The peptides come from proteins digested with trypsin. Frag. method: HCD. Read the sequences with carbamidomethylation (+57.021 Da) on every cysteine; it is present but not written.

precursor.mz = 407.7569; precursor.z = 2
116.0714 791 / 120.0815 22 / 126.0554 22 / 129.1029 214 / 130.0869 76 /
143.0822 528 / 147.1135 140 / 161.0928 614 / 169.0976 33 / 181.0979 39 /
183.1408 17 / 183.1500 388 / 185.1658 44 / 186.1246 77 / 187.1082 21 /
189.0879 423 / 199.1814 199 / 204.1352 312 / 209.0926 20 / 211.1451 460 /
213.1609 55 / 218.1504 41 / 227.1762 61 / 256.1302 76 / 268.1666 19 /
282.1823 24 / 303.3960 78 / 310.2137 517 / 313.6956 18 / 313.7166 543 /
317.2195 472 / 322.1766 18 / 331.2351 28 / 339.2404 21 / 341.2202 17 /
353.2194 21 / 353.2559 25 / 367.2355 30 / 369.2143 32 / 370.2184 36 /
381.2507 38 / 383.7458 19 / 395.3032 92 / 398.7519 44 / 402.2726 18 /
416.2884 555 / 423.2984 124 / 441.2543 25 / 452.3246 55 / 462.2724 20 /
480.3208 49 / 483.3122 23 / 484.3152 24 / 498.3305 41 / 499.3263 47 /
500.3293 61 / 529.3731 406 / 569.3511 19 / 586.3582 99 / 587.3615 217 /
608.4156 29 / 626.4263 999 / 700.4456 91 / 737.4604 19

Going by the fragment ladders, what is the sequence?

The neutral mass is 813.499 Da for the 2+ precursor at m/z 407.7569.

y fragments, read from the C-terminus, starting with one water and one proton (19.018):
y1 147.1135: +128.0957 = K
y2 204.1352: +57.0217 = G
y3 317.2195: +113.0843 = L/I
y4 416.2884: +99.0689 = V
y5 529.3731: +113.0847 = L/I
y6 626.4263: +97.0532 = P
From the last y ion to the whole peptide (MH+): 188.08 = a gap (could be G + M, or S + T, in either order)

Result: <188.08>PLVLGK, incomplete where a mass is shown. L = Leu or Ile.

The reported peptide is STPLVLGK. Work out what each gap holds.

- ST: calculated 188.080, observed 188.08
Peptide mass: 813.496 Da (calculated).

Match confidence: 0.99
Fragment assignments: 129.10 y1-18 | 130.09 y1-17 | 147.11 y1 | 161.09 a2 | 183.15 int. PL-28 | 185.17 int. LV-28 | 186.12 y2-18 | 187.11 y2-17 | 189.09 b2 | 204.14 y2 | 211.15 int. PL | 213.16 int. LV | 310.21 int. PLV | 313.72 y6(2+) | 317.22 y3 | 398.75 p-18(2+) | 416.29 y4 | 423.30 int. PLVL | 480.32 int. PLVLG | 529.37 y5 | 626.43 y6